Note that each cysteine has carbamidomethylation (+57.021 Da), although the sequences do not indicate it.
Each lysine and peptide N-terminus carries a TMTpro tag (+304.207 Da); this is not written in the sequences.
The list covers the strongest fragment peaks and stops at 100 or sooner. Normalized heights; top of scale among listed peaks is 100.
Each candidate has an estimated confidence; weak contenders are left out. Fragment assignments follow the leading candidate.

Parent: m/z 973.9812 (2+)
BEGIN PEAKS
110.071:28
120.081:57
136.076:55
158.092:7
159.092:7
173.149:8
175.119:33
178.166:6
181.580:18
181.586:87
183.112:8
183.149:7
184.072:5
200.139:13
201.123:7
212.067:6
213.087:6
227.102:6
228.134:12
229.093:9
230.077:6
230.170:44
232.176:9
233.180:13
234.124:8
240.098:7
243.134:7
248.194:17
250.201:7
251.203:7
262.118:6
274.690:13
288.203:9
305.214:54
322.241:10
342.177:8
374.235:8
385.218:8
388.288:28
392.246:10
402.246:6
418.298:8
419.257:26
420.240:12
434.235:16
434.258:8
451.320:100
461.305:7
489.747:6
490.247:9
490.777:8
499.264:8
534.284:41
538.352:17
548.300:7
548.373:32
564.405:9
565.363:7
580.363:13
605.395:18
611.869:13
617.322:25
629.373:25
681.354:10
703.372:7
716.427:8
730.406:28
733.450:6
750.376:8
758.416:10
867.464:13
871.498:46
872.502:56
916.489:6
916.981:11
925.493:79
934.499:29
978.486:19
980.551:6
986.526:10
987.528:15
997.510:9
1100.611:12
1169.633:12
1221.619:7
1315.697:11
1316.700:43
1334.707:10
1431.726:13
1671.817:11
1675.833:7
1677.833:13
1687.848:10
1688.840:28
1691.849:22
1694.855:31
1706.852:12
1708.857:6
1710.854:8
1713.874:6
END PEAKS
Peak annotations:
y1 175.119
y2 288.203
y3 402.246
y5 629.373
y6 758.416
y7 871.498
y8 986.526
b1 419.257
b2 534.284
b3 681.354
y1-NH3 158.092
y3-NH3 385.218
y4-NH3 499.264
y11-H3PO4 1315.697
b4-H3PO4 750.376
b6-H3PO4 978.486
imm F 120.081
cleaved tag 305.214
Possible sequences:
1) NDFS(ph)IDIELNNIR, secure
Share of listed intensity explained: 23% | Bonds covered: 10 of 12 | Protein: Protein phosphatase PPM12, putative (PF3D7_0704800, Q8IC22) | Position in protein: 1130-1142 | Taxon: Plasmodium falciparum | Measured neutral mass: 1945.948 Da | Order not fixed by the main ion series: S4-I5, L9-N10

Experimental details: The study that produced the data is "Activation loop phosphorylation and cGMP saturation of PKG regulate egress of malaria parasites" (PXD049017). The biological material was derived from Plasmodium falciparum 3D7. Recorded for this sample: strain: 3D7; material: schizonts; treatment: compound 2 for 2 h then washout for 15 min; extract: phosphopeptides (SMOAC TiO2 and Fe-NTA), high pH reversed-phase fraction; tmt mix: PKG-GFP control, pkg T695A and pkg T695E lines (rapamycin treated), 3 biological x 2 technical replicates; fraction: 4. Enzymatic digestion was performed using trypsin. Which instrument and fragmentation? Orbitrap Eclipse and HCD.